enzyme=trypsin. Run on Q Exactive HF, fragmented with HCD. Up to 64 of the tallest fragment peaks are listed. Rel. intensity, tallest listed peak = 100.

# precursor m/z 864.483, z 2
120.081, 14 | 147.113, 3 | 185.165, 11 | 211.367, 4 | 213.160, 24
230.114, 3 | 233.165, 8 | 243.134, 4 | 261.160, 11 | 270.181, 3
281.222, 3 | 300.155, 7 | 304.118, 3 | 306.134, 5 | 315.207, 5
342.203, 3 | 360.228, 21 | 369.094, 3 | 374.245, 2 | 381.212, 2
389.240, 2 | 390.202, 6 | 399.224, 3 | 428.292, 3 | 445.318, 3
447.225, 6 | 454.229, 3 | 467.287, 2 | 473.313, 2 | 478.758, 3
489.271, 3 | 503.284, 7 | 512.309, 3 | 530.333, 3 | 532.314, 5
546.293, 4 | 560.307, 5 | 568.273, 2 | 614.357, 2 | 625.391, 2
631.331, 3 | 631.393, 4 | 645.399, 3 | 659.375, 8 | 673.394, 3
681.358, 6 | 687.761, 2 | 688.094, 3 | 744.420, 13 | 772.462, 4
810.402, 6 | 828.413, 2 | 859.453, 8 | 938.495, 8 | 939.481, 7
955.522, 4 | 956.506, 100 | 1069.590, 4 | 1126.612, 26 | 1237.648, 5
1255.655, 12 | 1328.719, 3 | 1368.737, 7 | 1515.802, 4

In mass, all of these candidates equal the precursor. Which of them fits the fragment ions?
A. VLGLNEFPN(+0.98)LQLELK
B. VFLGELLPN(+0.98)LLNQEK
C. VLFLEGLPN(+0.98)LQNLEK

Choice C (VLFLEGLPN(+0.98)LQNLEK).

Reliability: near certain
Explained peaks: 147.113 [y1]; 389.240 [y3]; 503.284 [y4]; 744.420 [y6]; 859.453 [y7]; 956.506 [y8]; 478.758 [y8^2]; 1069.590 [y9]; 1126.612 [y10]; 1255.655 [y11]; 1368.737 [y12]; 1515.802 [y13]; 213.160 [b2]; 360.228 [b3]; 473.313 [b4]; 659.375 [b6]; 772.462 [b7]; 938.495 [y8-H2O]; 939.481 [y8-NH3]; 1237.648 [y11-H2O]; 185.165 [a2]; 445.318 [a4]; 233.165 [int. LF-CO]; 243.134 [int. LE]; 261.160 [int. LF]; 300.155 [int. LEG]; 374.245 [int. LFL]; 390.202 [int. FLE]; 447.225 [int. FLEG]; 454.229 [int. PN(+0.98)LQ]; 568.273 [int. PN(+0.98)LQN]; 681.358 [int. PN(+0.98)LQNL]; 120.081 [imm. F]